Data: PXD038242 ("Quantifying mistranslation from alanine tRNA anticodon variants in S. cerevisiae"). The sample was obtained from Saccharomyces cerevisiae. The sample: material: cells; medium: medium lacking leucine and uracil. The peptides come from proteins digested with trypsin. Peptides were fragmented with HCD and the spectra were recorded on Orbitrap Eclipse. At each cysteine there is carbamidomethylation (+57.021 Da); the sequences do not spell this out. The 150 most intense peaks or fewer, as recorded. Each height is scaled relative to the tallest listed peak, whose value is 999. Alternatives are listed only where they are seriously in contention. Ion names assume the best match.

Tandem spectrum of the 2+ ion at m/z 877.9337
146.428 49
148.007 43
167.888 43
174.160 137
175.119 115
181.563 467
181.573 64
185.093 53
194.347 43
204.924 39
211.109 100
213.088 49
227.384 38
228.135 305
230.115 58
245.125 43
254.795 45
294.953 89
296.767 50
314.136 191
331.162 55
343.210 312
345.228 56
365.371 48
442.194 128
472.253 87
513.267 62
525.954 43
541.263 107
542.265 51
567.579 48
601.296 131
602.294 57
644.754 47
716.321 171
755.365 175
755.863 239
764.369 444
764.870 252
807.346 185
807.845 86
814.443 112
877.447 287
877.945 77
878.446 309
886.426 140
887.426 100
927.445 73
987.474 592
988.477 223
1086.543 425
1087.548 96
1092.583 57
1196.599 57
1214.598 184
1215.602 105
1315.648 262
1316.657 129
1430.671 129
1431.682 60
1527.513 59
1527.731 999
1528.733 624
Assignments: [(1527.73, "y13"), (1528.73, "y13 M+1"), (987.47, "y8"), (764.37, "y13(2+)"), (1086.54, "y9"), (343.21, "y3"), (228.14, "b2"), (1315.65, "y11"), (764.87, "y13(2+) M+1"), (755.86, "y13-NH3(2+)"), (988.48, "y8 M+1"), (314.14, "internal PDT"), (1214.60, "y10"), (755.37, "b13(2+)"), (716.32, "y6"), (886.43, "y7"), (601.30, "y5"), (1430.67, "y12"), (1316.66, "y11 M+1"), (442.19, "internal PDTQ"), (175.12, "y1"), (541.26, "b5"), (1215.60, "y10 M+1"), (887.43, "y7 M+1"), (211.11, "b2-NH3"), (1087.55, "y9 M+1"), (472.25, "y4"), (513.27, "a5"), (1431.68, "y12 M+1"), (230.12, "internal TQ"), (602.29, "y5 M+1"), (1196.60, "y10-H2O"), (185.09, "internal PD-CO"), (542.27, "b5 M+1"), (213.09, "internal PD")]
Peptide call: GK(+42.01)PDTQVTK(+42.01)DEEPAR (probable, 90%)
PTMs: acetylation on K2 and acetylation on K9; Elemental formula: C73H119N21O29; Monoisotopic mass: 1753.8483 Da; Error: +2.6 ppm; Explained intensity: 73%; Bonds covered: 13 of 14; Protein match: Acetyl-CoA acetyltransferase (ERG10, P41338); Observed mass: 1753.853 Da; Order not shown by the fragments: G1-K2